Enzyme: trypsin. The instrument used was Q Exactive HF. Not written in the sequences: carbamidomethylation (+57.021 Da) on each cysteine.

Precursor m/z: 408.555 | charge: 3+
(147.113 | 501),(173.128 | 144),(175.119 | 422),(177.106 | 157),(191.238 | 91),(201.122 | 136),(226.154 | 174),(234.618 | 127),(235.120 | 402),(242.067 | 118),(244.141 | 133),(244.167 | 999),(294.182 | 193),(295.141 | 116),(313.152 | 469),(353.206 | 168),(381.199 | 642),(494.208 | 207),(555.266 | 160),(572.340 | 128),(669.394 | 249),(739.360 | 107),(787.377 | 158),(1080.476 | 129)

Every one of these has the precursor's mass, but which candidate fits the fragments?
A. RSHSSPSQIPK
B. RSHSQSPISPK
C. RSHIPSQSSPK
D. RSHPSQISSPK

Answer: A

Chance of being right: 99%
Assigned peaks: 147.113 -> y1, 226.154 -> y2-18, 234.618 -> b4(2+), 244.141 -> b2, 244.167 -> y2, 295.141 -> internal PSQ-18, 313.152 -> internal PSQ, 353.206 -> a3, 381.199 -> b3, 555.266 -> b5, 572.340 -> y5, 669.394 -> y6